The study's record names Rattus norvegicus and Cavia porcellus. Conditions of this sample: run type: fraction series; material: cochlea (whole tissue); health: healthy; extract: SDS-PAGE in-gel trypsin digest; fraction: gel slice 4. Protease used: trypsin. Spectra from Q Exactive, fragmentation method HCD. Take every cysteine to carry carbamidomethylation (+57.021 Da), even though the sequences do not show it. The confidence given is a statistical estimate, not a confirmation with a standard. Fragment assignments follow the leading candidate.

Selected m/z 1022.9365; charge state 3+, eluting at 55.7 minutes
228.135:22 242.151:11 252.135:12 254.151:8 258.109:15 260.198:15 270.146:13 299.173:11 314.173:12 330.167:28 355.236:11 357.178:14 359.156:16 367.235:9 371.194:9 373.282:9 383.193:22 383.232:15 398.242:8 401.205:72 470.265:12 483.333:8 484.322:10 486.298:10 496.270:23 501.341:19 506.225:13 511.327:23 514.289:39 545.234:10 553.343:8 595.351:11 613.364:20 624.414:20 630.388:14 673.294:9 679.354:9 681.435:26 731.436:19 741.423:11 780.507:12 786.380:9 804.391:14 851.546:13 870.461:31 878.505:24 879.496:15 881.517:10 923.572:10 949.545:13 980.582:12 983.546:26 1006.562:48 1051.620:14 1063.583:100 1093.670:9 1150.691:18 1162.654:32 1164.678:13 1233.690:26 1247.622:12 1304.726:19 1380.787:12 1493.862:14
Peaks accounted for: 228.14 (internal-VQ) | 242.15 (internal-QI) | 252.14 (internal-PTA-H2O) | 258.11 (internal-QE) | 260.20 (y2) | 270.15 (internal-PTA) | 299.17 (internal-GVAA) | 314.17 (internal-LEA) | 330.17 (b3) | 355.24 (internal-QIL) | 357.18 (internal-VQE) | 359.16 (internal-TEQ) | 371.19 (internal-QEI) | 373.28 (y3) | 383.19 (b4-H2O) | 383.23 (internal-PTAL) | 398.24 (internal-KPTA) | 401.21 (b4) | 470.27 (internal-IVQE) | 483.33 (y4-H2O) | 484.32 (y4-NH3) | 486.30 (a5) | 501.34 (y4) | 506.23 (internal-FTEQ) | 514.29 (b5) | 595.35 (b6-H2O) | 613.36 (b6) | 630.39 (y5) | 731.44 (y6) | 741.42 (b7) | 870.46 (b8) | 878.51 (y7) | 949.55 (y8) | 983.55 (b9) | 1006.56 (y9) | 1063.58 (y10) | 1162.65 (y11) | 1233.69 (y12) | 1304.73 (y13) | 1380.79 (b13) | 1493.86 (b14)
Peptide call: SLEAIVQEIKPTALIGVAAVGGAFTEQILK
Probability correct: 90%
Other possibilities: -
Monoisotopic mass: 3065.7376 Da | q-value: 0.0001